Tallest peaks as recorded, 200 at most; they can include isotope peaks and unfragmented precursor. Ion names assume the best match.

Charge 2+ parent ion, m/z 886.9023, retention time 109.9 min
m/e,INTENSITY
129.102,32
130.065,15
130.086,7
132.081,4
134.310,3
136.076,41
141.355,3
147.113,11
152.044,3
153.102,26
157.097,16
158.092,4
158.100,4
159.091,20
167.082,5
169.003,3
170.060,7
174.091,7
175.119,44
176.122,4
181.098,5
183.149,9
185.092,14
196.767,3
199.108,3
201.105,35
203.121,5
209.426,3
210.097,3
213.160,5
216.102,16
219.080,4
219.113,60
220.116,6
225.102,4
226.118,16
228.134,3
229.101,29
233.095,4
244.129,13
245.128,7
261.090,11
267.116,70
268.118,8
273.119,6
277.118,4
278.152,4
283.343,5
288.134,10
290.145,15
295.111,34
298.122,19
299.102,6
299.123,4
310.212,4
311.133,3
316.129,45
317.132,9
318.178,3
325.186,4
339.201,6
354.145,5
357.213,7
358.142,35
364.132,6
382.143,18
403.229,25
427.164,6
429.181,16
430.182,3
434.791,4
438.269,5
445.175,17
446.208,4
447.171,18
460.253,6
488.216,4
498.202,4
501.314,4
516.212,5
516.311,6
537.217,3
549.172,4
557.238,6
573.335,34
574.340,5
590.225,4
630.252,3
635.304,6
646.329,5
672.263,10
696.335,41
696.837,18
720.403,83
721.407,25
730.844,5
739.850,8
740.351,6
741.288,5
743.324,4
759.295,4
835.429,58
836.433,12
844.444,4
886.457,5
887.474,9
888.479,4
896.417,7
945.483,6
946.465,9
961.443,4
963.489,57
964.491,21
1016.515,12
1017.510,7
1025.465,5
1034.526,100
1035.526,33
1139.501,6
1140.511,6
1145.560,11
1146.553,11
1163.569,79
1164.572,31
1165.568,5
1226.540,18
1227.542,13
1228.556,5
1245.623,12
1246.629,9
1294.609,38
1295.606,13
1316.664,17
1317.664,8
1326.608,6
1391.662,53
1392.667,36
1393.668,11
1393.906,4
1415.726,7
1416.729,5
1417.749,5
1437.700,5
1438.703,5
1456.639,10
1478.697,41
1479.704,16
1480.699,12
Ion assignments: y1+ = 175.119, y2+ = 290.145, y3+ = 403.229, y4+ = 516.311, y5+ = 573.335, y6+ = 720.403, y7+ = 835.429, y8+ = 963.489, y9+ = 1034.526, y10+ = 1163.569, y11+ = 1294.609, y12+ = 1391.662, y12++ = 696.335, y13+ = 1478.697, y13++ = 739.850, b2+ = 295.111, b3+ = 382.143, y1-NH3+ = 158.092, y2-NH3+ = 273.119, y8-H2O+ = 945.483, y8-NH3+ = 946.465, y9-H2O+ = 1016.515, y10-H2O+ = 1145.560, y13-H2O++ = 730.844, b3-H2O+ = 364.132, a2+ = 267.116, a3+ = 354.145, int. SP-CO = 157.097, int. SP-H2O = 167.082, int. SP = 185.092, int. PM-CO = 201.105, int. MS = 219.080, int. PM = 229.101, int. ME-CO = 233.095, int. ME = 261.090, int. MSP-H2O = 298.122, int. MSP = 316.129, int. FGI = 318.178, int. PME = 358.142, int. PMEA = 429.181, int. SPME = 445.175, int. MSPM = 447.171, int. PMEAQ = 557.238, int. PMEAQD = 672.263, imm Y = 136.076, int. SP-CO M+1 = 158.100, y1+ M+1 = 176.122, a2+ M+1 = 268.118, int. MSP-H2O M+1 = 299.123, int. MSP M+1 = 317.132, int. PMEA M+1 = 430.182, y5+ M+1 = 574.340, y12++ M+1 = 696.837, y6+ M+1 = 721.407, y13++ M+1 = 740.351, y7+ M+1 = 836.433, y8+ M+1 = 964.491, y9-H2O+ M+1 = 1017.510, y9+ M+1 = 1035.526, y10-H2O+ M+1 = 1146.553, y10+ M+1 = 1164.572, y10+ M+2 = 1165.568, y11+ M+1 = 1295.606, y12+ M+1 = 1392.667, y12+ M+2 = 1393.668, y13+ M+1 = 1479.704, y13+ M+2 = 1480.699
Possible identities:
1) YMSPMEAQDFGIIDR 0.99
Modifications: none; Formula: C77H117N19O25S2; Bond coverage: 13 of 14; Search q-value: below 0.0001; Source protein: ATP-dependent Clp protease proteolytic subunit (clpp, A0A8C4IQA2); Position in protein: 201-215; Species: Dicentrarchus labrax; Observed mass: 1771.790 Da; Residues whose order the peaks leave open: Y1-M2

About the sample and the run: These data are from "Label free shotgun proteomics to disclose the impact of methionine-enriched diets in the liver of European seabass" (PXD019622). This sample is of Dicentrarchus labrax origin. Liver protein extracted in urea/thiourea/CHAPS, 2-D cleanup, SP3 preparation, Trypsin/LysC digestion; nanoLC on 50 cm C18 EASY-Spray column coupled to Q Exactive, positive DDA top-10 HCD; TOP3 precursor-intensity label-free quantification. Sample conditions: material: liver; time: 85 days of feeding. Enzyme used for proteolysis: trypsin. Acquired on Q Exactive.